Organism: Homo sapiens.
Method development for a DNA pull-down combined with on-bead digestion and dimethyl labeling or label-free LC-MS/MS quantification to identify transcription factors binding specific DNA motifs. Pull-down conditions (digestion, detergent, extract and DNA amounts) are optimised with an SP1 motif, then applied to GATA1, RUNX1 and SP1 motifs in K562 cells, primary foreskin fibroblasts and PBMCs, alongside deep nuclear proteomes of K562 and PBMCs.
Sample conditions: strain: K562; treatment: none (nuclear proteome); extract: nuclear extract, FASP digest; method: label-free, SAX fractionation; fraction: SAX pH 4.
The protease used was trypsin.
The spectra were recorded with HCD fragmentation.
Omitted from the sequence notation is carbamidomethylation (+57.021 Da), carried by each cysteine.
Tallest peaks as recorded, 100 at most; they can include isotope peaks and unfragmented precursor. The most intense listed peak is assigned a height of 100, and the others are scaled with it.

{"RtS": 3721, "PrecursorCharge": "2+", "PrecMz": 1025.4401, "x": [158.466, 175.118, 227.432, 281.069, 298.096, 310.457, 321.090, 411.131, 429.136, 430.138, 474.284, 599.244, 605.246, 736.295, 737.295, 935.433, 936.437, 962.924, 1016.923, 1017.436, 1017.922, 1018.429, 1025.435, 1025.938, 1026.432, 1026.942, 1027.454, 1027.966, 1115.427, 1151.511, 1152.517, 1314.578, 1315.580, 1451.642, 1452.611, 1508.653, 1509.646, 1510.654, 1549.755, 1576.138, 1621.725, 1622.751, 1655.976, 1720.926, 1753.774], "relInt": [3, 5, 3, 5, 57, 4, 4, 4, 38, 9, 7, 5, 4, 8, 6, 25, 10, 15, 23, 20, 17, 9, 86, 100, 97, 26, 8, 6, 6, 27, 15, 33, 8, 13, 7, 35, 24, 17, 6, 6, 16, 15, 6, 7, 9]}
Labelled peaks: 175.12: y1, 474.28: y3, 935.43: y7, 1151.51: y9, 1314.58: y10, 1451.64: y11, 1508.65: y12, 1621.73: y13, 298.10: b2, 429.14: b3, 599.24: b5, 736.30: b6, 1115.43: b9, 411.13: b3-H2O, 1016.92: precursor-NH3 2+, 1025.44: precursor 2+, 430.14: b3 isotope, 737.30: b6 isotope, 936.44: y7 isotope, 1025.94: precursor 2+ isotope, 1026.43: precursor 2+ 2nd isotope, 1026.94: precursor 2+ 3rd isotope, 1152.52: y9 isotope, 1315.58: y10 isotope, 1509.65: y12 isotope, 1510.65: y12 2nd isotope
First choice: CHMLGHYTDACTEIWR - 99%
Modifications: only the fixed ones
Calculated mass: 2048.8655 Da
Matched intensity: 82%
Backbone bonds with an ion: 9 of 15
Protein: Zinc finger CCHC domain-containing protein 7 (ZCCHC7, Q8N3Z6)
Position in protein: 309-324
Protein's organism: Homo sapiens